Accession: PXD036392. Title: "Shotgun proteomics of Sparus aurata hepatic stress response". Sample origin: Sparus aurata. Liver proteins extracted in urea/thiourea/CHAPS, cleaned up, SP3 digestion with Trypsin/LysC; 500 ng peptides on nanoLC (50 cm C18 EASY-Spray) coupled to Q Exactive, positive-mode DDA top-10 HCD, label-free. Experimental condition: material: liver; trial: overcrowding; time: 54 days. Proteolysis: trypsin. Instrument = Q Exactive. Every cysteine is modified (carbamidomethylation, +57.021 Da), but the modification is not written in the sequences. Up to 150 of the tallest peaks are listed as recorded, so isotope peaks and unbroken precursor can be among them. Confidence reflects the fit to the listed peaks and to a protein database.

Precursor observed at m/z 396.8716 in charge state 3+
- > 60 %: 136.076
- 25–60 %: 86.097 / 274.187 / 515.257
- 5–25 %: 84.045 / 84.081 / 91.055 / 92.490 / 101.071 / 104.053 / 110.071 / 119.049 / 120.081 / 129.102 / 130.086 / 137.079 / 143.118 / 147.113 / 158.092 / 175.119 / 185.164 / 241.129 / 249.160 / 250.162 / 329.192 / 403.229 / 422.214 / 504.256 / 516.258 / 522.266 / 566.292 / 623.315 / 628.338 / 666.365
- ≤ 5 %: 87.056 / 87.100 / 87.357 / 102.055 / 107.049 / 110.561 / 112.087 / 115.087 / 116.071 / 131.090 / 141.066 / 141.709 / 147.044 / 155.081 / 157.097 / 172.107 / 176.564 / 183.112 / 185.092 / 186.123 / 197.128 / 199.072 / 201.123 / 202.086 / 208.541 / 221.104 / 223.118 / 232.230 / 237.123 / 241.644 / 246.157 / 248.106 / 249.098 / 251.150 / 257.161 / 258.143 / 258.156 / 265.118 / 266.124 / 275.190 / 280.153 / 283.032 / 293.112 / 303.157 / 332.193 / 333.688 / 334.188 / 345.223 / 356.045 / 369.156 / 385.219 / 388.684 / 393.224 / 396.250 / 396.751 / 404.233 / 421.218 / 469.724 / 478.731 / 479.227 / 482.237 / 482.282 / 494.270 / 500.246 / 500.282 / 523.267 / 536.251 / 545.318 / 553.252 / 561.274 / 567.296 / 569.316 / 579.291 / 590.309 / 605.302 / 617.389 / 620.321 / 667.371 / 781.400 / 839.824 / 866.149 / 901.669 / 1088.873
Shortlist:
#1 TRYTTYEVR: 99%
Molecular formula: C52H81N15O17; Precursor mass error: -0.4 ppm; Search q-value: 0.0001; Order taken from the database: T1-R2
Assigned peaks:
- 84.045: immonium E-H2O
- 102.055: immonium E
- 112.087: immonium R-NH3
- 136.076: immonium Y
- 137.079: immonium Y isotope
- 158.092: y_1-NH3
- 175.119: y_1
- 241.129: b_2-NH3
- 257.161: y_2-NH3
- 258.156: b_2
- 274.187: y_2
- 275.190: y_2 isotope
- 303.157: b_5-H2O 2+
- 385.219: y_3-H2O
- 393.224: a_3
- 403.229: y_3
- 404.233: y_3 isotope
- 421.218: b_3
- 494.270: a_4
- 504.256: b_4-H2O
- 522.266: b_4
- 523.267: b_4 isotope
- 566.292: y_4
- 567.296: y_4 isotope
- 605.302: b_5-H2O
- 623.315: b_5